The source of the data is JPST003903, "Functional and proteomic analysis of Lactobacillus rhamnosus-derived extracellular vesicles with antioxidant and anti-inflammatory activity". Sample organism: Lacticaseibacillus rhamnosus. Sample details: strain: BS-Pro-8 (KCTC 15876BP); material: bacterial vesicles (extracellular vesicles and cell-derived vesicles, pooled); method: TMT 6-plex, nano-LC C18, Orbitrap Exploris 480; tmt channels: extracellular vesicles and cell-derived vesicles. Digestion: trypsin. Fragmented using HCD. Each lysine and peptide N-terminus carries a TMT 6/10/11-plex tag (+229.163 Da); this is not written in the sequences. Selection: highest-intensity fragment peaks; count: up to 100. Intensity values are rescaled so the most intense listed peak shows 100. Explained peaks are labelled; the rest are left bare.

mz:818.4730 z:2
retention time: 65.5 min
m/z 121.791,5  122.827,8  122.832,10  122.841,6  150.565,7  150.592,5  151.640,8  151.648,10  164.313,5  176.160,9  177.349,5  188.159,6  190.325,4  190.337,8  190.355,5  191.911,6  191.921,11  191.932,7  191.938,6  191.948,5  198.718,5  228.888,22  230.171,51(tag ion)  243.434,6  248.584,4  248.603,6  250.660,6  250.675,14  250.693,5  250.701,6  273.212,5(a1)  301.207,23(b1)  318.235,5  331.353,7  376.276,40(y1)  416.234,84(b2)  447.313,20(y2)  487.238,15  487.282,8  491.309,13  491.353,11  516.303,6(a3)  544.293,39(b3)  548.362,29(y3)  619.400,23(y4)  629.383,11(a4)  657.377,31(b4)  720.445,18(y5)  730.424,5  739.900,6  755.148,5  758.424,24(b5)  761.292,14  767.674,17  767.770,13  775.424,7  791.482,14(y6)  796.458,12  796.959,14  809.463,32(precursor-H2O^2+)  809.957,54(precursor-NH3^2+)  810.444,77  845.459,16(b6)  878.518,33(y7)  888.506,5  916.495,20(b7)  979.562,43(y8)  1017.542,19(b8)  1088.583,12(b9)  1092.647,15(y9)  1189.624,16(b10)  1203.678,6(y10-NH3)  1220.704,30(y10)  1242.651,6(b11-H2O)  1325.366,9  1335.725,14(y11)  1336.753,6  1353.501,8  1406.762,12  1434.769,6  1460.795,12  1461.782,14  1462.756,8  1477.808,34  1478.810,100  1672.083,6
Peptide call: ADQITSATATAK
Confidence in the match: almost certain
Molecular formula: C64[13C]8H124N16[15N]2O24 | Calculated mass: 1634.9245 Da | Error: +4.2 ppm | Explained intensity: 53% | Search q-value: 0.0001 | Protein match: Large ribosomal subunit protein uL22 (rplV, A0AAX0JZN4) | Organism: Lacticaseibacillus rhamnosus | Precursor neutral mass: 1634.931 Da